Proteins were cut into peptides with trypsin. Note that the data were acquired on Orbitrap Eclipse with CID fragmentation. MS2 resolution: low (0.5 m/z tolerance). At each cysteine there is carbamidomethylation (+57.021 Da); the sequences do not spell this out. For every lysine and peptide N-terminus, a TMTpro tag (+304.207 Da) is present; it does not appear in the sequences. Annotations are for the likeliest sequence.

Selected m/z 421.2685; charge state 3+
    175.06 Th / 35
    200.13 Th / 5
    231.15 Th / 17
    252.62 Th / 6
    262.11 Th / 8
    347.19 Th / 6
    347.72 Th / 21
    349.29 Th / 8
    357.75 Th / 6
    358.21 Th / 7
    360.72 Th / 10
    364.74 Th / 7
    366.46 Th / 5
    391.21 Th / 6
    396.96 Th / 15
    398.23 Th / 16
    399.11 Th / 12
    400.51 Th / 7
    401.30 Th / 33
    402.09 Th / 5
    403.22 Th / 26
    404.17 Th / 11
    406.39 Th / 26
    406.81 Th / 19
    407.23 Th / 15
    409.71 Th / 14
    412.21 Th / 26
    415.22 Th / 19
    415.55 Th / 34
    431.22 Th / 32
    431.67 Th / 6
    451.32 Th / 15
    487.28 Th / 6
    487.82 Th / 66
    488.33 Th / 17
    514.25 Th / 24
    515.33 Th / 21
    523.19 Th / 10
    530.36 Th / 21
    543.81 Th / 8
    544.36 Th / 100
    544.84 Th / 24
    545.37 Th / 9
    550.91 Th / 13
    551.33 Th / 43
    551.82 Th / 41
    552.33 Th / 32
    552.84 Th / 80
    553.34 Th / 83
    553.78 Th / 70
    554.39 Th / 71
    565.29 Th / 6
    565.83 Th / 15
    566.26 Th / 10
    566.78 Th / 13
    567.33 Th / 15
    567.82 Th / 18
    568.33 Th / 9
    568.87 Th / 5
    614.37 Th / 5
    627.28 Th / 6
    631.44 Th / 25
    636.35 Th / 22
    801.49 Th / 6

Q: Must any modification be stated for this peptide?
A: Modifications to report: none.

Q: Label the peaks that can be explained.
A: 175.06 y1+, 401.30 y3+, 530.36 y4+, 801.49 y7+, 231.15 b1++, 431.22 b5++, 487.82 b6++, 544.36 b7++, 631.44 y5+ or b3+, 415.55 parent-H2O+++

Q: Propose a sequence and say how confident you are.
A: RAVTELLR, 99%

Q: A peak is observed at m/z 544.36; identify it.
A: Peak at m/z 544.36, assigned b7++: the first 7 residues (RAVTELL), charge 2+.

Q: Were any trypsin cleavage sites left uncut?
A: The count is 1, after R1.

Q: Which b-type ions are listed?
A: b1, b5, b6 and b7.

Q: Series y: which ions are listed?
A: y1, y3, y4 and y7.